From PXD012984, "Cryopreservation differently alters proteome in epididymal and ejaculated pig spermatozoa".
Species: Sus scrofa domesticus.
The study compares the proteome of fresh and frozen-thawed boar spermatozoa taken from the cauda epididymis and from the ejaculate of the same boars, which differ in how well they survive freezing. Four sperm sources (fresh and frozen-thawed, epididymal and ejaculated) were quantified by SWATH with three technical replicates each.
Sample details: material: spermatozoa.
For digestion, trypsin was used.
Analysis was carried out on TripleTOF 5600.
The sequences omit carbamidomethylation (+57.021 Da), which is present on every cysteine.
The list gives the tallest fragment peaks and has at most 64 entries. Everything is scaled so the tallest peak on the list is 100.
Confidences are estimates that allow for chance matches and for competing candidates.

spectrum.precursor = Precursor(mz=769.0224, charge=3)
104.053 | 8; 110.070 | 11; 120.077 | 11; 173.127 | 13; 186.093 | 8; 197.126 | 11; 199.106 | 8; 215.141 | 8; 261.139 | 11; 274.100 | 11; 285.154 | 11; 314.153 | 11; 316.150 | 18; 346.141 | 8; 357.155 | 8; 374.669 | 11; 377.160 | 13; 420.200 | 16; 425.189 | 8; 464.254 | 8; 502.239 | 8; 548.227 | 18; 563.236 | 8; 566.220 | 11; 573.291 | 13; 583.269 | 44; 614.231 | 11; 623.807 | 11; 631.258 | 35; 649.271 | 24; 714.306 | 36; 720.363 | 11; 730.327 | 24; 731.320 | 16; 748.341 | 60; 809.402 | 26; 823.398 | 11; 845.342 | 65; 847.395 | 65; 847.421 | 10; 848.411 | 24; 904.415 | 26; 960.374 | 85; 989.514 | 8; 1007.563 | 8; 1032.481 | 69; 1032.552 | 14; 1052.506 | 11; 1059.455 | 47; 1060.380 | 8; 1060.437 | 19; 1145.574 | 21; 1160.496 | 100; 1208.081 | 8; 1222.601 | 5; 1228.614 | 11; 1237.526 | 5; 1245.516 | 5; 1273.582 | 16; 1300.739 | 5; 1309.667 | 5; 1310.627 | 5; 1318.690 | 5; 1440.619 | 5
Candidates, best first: {"(pyro)-QQHGNTVVGQITVDMMYGGMR": "99%"}
Mass error: +0.2 ppm | Bonds covered: 14 of 20 | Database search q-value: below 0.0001 | Measured neutral mass: 2304.045 Da | Order not shown by the fragments: Q1-H3, G4-N5, G18-R21
Marked peaks:
y10 1160.50
y8 960.37
b10 1032.48
y7 845.34
b8 847.40
b7 748.34
y9 1059.46
y5 583.27
y6 714.31
b6-H2O 631.26
b9 904.42
b7-H2O 730.33
b6 649.27
b11 1145.57
b5 548.23
TVD internal 316.15
b7-NH3 731.32
y4 420.20
y11 1273.58
b3 377.16
b11(2+) 573.29
immonium H 110.07
b7(2+) 374.67
b12(2+) 623.81
b12-H2O 1228.61
immonium M 104.05
IT internal 215.14
y13-H2O 1440.62